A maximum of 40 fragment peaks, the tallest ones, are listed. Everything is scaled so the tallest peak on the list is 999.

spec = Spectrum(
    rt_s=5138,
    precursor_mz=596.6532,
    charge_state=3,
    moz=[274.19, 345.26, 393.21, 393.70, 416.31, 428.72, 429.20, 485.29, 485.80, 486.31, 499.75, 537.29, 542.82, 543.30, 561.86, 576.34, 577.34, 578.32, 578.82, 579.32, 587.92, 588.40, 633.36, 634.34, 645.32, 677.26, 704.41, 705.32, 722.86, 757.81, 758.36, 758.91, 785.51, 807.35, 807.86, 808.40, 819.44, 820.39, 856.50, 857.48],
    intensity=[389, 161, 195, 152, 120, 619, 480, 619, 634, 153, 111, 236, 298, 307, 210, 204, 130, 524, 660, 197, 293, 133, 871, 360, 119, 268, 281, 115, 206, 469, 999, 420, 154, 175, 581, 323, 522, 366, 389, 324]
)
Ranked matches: {"[TMTpro]-YVFAAIDAGC[Carbamidomethyl]AAVR": "99%"}
PTMs: a TMTpro tag on the N-terminus and carbamidomethylation on C10
Monoisotopic mass: 1786.9361 Da
Error: +0.9 ppm
Bonds covered: 10 of 13
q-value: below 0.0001
Protein match: 4-hydroxy-3-methylbut-2-en-1-yl diphosphate synthase (flavodoxin) (ispG, A0A291QKR2)
Neutral mass: 1786.938 Da
Fragment ions: 274.19 = y2, 345.26 = y3, 416.31 = y4, 543.30 = b7²⁺, 576.34 = y5, 578.82 = b8²⁺, 633.36 = y6, 634.34 = y6+i, 704.41 = y7, 705.32 = y7+i, 722.86 = b11²⁺, 758.36 = b12²⁺, 785.51 = b4, 807.86 = b13²⁺, 819.44 = y8, 856.50 = b5

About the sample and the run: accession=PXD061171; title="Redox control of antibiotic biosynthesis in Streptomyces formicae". Taxonomy: Streptomyces formicae. Conditions of this sample: material: whole-cell biomass; medium: SFM agar; time: 5 days growth. The proteins were cleaved with trypsin. Setup: Orbitrap Eclipse, CID. Fragments were measured at unit resolution, so match them within 0.5 m/z.